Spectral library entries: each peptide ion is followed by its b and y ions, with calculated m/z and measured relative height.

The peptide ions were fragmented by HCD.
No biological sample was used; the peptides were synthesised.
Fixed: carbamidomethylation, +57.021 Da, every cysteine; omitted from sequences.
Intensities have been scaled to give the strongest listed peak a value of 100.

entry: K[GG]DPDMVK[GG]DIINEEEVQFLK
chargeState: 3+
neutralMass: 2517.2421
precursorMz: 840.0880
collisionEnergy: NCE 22
mz: [147.11,260.20,358.17,407.27,521.75,535.32,568.29,570.25,579.27,624.83,634.39,635.81,681.37,692.35,701.29,749.37,763.43,800.36,813.89,859.95,878.41,892.48,909.49,942.94,975.01,992.47,1021.52,1032.52,1042.50,1056.50,1081.05,1130.03,1135.56,1138.56,1157.53,1186.58,1248.65,1270.61,1361.73,1383.69,1476.76]
intensity: [12,17,55,12,6,10,5,5,13,4,10,35,3,43,9,14,10,28,17,16,7,26,5,7,3,8,19,4,7,10,100,5,58,4,5,9,25,10,4,4,8]
annotation: ["y1","y2","b2","y3","b7²⁺","y4","y9²⁺","b4","b8²⁺","y10²⁺","y5","b9²⁺","y11²⁺","b10²⁺","b5","b11²⁺","y6","b6","b12²⁺","y13²⁺","b13²⁺","y7","y14²⁺","b14²⁺","y15²⁺","b15²⁺","y8","y16²⁺","b7","b16²⁺","y17²⁺","b17²⁺","y9","y18²⁺","b8","b18²⁺","y10","b9","y11","b10","y12"]

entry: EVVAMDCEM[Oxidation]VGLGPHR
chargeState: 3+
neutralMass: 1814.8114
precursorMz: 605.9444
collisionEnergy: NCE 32
mz: [175.12,229.12,328.19,399.22,409.23,466.25,579.34,586.27,636.36,643.78,709.30,735.43,744.82,794.36,882.46,1011.50,1286.56]
intensity: [72,56,7,8,22,94,21,32,100,44,41,35,47,20,23,20,7]
annotation: ["y1","b2","b3","b4","y3","y4","y5","y10²⁺","y6","y11²⁺","y12²⁺","y7","y13²⁺","y14²⁺","y8","y9","y11"]

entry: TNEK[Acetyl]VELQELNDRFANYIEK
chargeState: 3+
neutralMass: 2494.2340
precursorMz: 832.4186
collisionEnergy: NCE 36
mz: [147.11,216.10,276.16,345.14,389.24,515.25,552.30,820.41,876.95,884.45,941.47,991.00,1040.55,1155.58,1269.62,1382.71,1511.75,1639.81]
intensity: [77,100,53,41,14,15,13,17,12,13,43,16,14,12,13,31,17,10]
annotation: ["y1","b2","y2","b3","y3","b4","y4","y13²⁺","y14²⁺","y7","y15²⁺","y16²⁺","y8","y9","y10","y11","y12","y13"]

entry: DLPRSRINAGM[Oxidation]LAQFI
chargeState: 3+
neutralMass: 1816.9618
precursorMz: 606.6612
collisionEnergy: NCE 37
mz: [132.10,229.12,279.17,407.23,476.77,482.27,512.29,540.80,614.32,670.86,706.38,725.41,770.41,843.94]
intensity: [39,3,66,1,3,2,5,53,100,78,79,11,74,5]
annotation: ["y1","b2","y2","y3","b8²⁺","b4","b9²⁺","b10²⁺","b11²⁺","b12²⁺","b13²⁺","b6","b14²⁺","b15²⁺"]

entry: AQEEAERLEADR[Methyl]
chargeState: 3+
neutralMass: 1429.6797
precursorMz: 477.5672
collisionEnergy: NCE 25
mz: [189.13,200.10,329.15,375.20,387.22,451.74,487.26,504.24,551.78,616.30,680.33]
intensity: [3,12,1,2,3,3,10,1,17,100,4]
annotation: ["y1","b2","b3","y3","y6²⁺","y7²⁺","y8²⁺","y4","y9²⁺","y10²⁺","y11²⁺"]

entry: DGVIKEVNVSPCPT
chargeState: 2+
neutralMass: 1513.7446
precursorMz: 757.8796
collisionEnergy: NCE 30
mz: [120.07,217.12,272.12,377.15,385.21,474.20,477.77,513.30,521.28,561.23,642.35,698.35,741.41,774.35,855.46,954.53,1041.56,1130.55,1243.64,1298.64]
intensity: [2,100,15,18,5,35,1,3,3,22,9,2,13,1,8,13,17,2,1,9]
annotation: ["y1","y2","b3","y3","b4","y4","b9²⁺","b5","b10²⁺","y5","b6","b13²⁺","b7","y7","b8","b9","b10","y10","y11","b12"]

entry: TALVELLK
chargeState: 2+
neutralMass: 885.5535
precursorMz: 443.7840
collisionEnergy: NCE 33
mz: [147.11,173.09,260.20,286.18,357.74,373.28,502.32,601.39,714.48,785.51]
intensity: [23,79,33,10,2,26,39,67,100,26]
annotation: ["y1","b2","y2","b3","y6²⁺","y3","y4","y5","y6","y7"]

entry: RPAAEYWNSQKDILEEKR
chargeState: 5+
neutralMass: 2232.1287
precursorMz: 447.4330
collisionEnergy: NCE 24
mz: [175.12,216.63,254.16,263.14,281.15,303.21,325.20,337.70,344.67,394.24,396.24,415.90,432.26,453.91,515.80,515.94,525.28,561.30,570.29,579.83,601.30,613.31,623.34,636.99,674.38,680.36,688.34,773.40,780.38]
intensity: [8,4,38,6,2,7,64,6,2,11,77,4,9,36,7,85,59,19,100,3,2,21,21,3,14,45,9,15,15]
annotation: ["y1","y3²⁺","b2","b5²⁺","y4²⁺","y2","b3","y5²⁺","b6²⁺","y6²⁺","b4","y10³⁺","y3","y11³⁺","y8²⁺","y12³⁺","b5","y4","y13³⁺","y9²⁺","b15³⁺","y14³⁺","y10²⁺","y15³⁺","y5","y11²⁺","b6","y12²⁺","b13²⁺"]

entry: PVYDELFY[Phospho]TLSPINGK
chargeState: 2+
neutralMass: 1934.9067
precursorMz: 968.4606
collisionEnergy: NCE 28
mz: [147.11,197.13,204.13,318.18,360.19,431.26,475.22,528.31,604.26,615.35,666.83,717.35,728.43,829.48,864.41,870.40,1072.51,1107.44,1208.49,1219.58,1321.58,1332.66,1408.61,1461.70,1576.73,1618.74,1739.79]
intensity: [3,45,12,34,18,3,38,100,39,48,1,32,13,25,12,1,39,15,7,51,4,26,6,8,12,1,13]
annotation: ["y1","b2","y2","y3","b3","y4","b4","y5","b5","y6","y11²⁺","b6","y7","y8","b7","y14²⁺","y9","b8","b9","y10","b10","y11","b11","y12","y13","b13","y14"]

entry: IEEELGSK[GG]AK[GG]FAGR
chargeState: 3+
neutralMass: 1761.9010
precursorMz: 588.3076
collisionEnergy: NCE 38
mz: [175.12,232.14,243.13,303.18,372.18,450.25,501.22,503.28,546.80,631.85,692.38,763.42,1005.56,1092.59,1149.61,1262.70]
intensity: [27,28,52,28,11,59,8,16,14,7,45,100,16,20,61,14]
annotation: ["y1","y2","b2","y3","b3","y4","b4","y7²⁺","y8²⁺","y10²⁺","y5","y6","y7","y8","y9","y10"]

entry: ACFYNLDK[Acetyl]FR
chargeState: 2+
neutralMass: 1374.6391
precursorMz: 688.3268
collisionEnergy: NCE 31
mz: [175.12,232.08,322.19,379.14,417.73,492.29,499.26,607.32,720.40,834.45,997.51,1144.58]
intensity: [15,84,10,24,2,35,2,47,63,85,86,100]
annotation: ["y1","b2","y2","b3","y6²⁺","y3","y7²⁺","y4","y5","y6","y7","y8"]

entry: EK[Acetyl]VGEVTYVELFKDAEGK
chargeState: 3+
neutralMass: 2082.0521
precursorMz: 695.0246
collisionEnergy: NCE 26
mz: [147.11,204.13,300.16,399.22,404.21,519.24,568.30,647.34,649.83,700.36,749.89,794.40,814.41,842.93,892.46,907.49,1036.53,1135.60,1298.66,1399.71]
intensity: [5,7,14,4,2,2,1,2,7,21,25,6,10,100,75,7,11,7,2,2]
annotation: ["y1","y2","b2","b3","y4","y5","y10²⁺","y6","y11²⁺","y12²⁺","y13²⁺","y7","y14²⁺","y15²⁺","y16²⁺","y8","y9","y10","y11","y12"]